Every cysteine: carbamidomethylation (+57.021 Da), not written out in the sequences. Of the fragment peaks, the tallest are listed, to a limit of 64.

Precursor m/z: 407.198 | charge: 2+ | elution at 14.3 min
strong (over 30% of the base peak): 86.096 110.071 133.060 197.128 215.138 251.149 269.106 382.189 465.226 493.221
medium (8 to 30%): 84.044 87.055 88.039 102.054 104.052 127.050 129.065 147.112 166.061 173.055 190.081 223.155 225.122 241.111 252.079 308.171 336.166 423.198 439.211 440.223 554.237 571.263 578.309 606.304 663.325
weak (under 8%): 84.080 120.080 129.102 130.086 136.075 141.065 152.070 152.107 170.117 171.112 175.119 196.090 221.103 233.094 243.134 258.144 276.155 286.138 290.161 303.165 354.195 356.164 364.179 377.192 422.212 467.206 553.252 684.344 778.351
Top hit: ELMHLGN
How sure: 0.99
Formula: C34H56N10O11S; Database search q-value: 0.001; Stretches of unproven order: none
Assignments:
mz,ion
84.044,imm E-H2O
86.096,imm L/I
87.055,imm N
102.054,a1
104.052,imm M
110.071,imm H
133.060,y1
171.112,LG internal
173.055,y2-NH3
190.081,y2
215.138,a2
223.155,HL-CO internal
225.122,b2-H2O
241.111,MH-CO internal
243.134,b2
251.149,HL internal
269.106,MH internal
286.138,y5++
303.165,y3
308.171,HLG internal
356.164,b3-H2O
382.189,LMH internal
422.212,y4-H2O
423.198,y4-NH3
439.211,MHLG internal
440.223,y4
493.221,b4-H2O
554.237,y5-NH3
571.263,y5
606.304,b5-H2O
663.325,b6-H2O
684.344,y6

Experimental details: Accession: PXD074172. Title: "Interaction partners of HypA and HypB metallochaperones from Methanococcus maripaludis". The sample was prepared from Methanococcus maripaludis. Recorded for this sample: material: Strep-Tactin affinity-purified protein complexes. Proteolysis: trypsin. Which instrument? Orbitrap Fusion Lumos.